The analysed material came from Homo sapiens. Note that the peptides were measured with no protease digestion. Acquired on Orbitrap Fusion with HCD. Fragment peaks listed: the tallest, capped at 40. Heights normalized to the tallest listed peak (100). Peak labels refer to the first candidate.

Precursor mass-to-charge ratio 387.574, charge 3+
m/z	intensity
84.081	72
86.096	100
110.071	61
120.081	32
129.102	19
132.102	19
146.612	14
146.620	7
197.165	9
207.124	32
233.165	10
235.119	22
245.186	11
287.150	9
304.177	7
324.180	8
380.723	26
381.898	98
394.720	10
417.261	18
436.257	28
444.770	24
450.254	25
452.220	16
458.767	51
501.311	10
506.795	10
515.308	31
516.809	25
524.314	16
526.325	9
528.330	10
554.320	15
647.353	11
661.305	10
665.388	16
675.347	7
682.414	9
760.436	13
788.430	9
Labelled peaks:
132.102  y1 +I
245.186  y2 +I
516.809  y8++
682.414  b5
458.767  b7++ +PH
515.308  b8++ +I
528.330  b4-NH3
665.388  b5-NH3
450.254  b7-NH3++
506.795  b8-NH3++
381.898  precursor-NH3+++
207.124  HP-CO internal
235.119  HP internal
304.177  FR internal
417.261  LFR internal
554.320  LFRH internal
84.081  imm(K-NH3)
86.096  imm(L/I)
110.071  imm(H)
120.081  imm(F)
Best hit: KLFRHPHII
Probability: 0.99
Mods: none | Elemental formula: C56H89N17O10 | Monoisotopic mass: 1159.6978 Da | Explained intensity: 72% | Bonds covered: 4 of 8 | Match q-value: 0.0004 | Neutral mass: 1159.700 Da | Order not fixed by the main ion series: L2-H5, P6-H7